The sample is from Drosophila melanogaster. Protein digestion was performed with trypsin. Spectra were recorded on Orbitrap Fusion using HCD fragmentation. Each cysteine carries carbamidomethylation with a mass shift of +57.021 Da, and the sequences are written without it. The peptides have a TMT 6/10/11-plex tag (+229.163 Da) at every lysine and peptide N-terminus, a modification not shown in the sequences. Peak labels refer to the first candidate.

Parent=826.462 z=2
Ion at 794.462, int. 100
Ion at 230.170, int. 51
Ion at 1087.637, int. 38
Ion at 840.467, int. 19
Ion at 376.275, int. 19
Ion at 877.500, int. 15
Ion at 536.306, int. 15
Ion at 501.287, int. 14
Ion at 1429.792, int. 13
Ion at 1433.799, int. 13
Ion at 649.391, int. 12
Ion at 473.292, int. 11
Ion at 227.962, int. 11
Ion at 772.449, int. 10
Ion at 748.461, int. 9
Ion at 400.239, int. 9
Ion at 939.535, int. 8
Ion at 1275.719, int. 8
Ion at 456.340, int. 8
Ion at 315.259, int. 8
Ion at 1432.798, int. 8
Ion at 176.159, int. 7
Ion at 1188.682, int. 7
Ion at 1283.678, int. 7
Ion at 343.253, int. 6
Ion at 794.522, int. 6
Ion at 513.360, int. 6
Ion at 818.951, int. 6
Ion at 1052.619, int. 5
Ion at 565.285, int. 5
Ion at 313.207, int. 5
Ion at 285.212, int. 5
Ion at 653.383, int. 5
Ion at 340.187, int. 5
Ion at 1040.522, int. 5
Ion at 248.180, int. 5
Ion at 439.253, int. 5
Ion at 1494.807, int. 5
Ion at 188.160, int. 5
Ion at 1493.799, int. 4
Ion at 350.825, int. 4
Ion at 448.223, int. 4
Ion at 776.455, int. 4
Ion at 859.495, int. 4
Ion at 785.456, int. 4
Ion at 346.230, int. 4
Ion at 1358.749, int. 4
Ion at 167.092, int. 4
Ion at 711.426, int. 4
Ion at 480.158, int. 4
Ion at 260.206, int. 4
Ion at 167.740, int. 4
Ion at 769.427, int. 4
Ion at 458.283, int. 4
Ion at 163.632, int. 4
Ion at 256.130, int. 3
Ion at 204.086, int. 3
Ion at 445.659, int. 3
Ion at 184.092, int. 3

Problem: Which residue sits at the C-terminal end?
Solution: Residue: lysine (K).

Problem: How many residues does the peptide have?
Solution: Its length is 10 residues.

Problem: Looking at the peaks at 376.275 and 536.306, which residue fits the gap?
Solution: Peak-to-peak difference 160.031; matches cysteine (C) with carbamidomethylation, residue mass 160.031.

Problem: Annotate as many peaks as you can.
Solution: precursor-CH4SO^2 (794.462), tag ion (230.170), y7 (1087.637), b6-CH4SO (840.467), y1 (376.275), y5 (877.500), y2 (536.306), b3-CH4SO (501.287), y3 (649.391), y4 (748.461), b2-CH4SO (400.239), b7-CH4SO (939.535), y9 (1275.719), y8 (1188.682), b8-CH4SO (1052.619), b3 (565.285), internal PIE (340.187), y5^2 (439.253), y5-H2O (859.495), b5-CH4SO (711.426)

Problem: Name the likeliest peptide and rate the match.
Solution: {"M[+15.9949]STPIEVLCK": "99%"}

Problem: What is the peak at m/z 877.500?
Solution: Identity of m/z 877.500: y5 - the last 5 residues (EVLCK), charge 1+.

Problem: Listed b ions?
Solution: b3.

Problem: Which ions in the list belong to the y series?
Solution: y1, y2, y3, y4, y5, y7, y8 and y9.